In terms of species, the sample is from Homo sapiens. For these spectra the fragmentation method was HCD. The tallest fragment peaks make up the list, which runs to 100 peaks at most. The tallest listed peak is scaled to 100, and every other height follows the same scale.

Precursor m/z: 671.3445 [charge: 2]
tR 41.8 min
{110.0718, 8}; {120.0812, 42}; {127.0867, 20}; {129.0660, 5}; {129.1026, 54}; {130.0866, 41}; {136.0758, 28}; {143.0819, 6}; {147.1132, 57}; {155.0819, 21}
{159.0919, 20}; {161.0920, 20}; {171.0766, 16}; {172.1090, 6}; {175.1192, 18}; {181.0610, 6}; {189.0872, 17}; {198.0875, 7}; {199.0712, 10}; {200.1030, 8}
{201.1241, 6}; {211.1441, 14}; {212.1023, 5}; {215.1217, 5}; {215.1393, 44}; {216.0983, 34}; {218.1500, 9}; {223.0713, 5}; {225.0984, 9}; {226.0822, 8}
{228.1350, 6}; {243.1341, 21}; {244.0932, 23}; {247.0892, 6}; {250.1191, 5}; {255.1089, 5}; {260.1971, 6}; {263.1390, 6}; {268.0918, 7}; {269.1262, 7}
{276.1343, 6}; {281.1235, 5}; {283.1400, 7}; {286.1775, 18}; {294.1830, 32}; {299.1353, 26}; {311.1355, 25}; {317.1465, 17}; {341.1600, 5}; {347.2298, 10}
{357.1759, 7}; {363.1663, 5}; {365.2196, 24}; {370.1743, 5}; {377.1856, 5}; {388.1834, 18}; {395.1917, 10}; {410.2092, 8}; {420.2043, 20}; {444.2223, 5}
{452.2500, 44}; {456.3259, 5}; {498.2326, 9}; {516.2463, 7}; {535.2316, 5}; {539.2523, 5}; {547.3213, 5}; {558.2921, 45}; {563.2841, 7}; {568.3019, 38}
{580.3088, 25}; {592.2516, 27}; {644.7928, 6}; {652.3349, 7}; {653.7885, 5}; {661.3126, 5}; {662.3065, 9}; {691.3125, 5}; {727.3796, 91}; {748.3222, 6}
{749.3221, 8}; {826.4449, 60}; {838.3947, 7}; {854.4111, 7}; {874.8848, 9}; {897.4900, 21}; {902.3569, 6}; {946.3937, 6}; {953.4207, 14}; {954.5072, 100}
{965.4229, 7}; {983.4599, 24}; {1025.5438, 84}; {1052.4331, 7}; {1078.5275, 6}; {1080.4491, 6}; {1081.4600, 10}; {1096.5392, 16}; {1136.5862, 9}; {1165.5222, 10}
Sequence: TSQAGAVFQSFAK
Match probability: 99%
Mods: none | Formula: C60H92N16O19 | Precursor mass error: +1.5 ppm | Share of listed intensity explained: 55% | Bonds covered: 11 of 12 | Order not shown by the fragments: T1-S2
Peak labels: imm(F) = 120.08, AG internal = 129.07, y_1-H2O = 129.10, y_1-NH3 = 130.09, y_1 = 147.11, a_2 = 161.09, b_2-H2O = 171.08, QA-CO internal = 172.11, b_2 = 189.09, SQ-H2O internal = 198.09, QA internal = 200.10, y_2-NH3 = 201.12, SQ internal = 216.10, y_2 = 218.15, GAV internal = 228.14, FQ internal = 276.13, b_3-H2O = 299.14, b_3 = 317.15, FQS internal = 363.17, y_3 = 365.22, b_4-H2O = 370.17, b_4 = 388.18, y_4 = 452.25, b_6-H2O = 498.23, b_6 = 516.25, y_5-NH3 = 563.28, y_11-H2O 2+ = 568.30, y_5 = 580.31, y_6 = 727.38, y_7 = 826.44, y_8 = 897.49, y_9 = 954.51, y_10 = 1025.54, y_11-NH3 = 1136.59